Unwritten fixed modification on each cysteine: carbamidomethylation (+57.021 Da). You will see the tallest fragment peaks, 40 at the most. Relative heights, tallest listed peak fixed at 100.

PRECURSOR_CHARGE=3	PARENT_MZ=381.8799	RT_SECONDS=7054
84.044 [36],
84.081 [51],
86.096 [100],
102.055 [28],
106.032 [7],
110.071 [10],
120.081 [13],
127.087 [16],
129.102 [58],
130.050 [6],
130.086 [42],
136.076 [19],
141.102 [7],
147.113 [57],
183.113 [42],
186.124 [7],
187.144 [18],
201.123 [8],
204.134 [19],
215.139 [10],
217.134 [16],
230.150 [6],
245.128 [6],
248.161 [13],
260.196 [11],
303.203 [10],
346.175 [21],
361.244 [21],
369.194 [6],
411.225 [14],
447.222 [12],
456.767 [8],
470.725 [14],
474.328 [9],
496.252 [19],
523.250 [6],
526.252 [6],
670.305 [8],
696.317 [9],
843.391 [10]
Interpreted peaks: 147.113 [y(1)+], 260.196 [y(2)+], 361.244 [y(3)+], 474.328 [y(4)+], 670.305 [b(6)+], 129.102 [y(1)-H2O+], 130.086 [y(1)-NH3+], 523.250 [b(5)-H2O+], 84.044 [imm(E-H2O)], 84.081 [imm(K-NH3)], 86.096 [imm(L/I)], 102.055 [imm(E)]
Rank 1: PKEGEEITIK - 0.90
PTMs: none
Monoisotopic mass: 1142.6183 Da
Precursor error: -0.4 ppm
Matched intensity: 55%
Order not fixed by the main ion series: P1-E6

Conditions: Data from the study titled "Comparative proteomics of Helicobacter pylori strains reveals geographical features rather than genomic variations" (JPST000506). Sample details: organism: Helicobacter pylori. Cleaved with trypsin.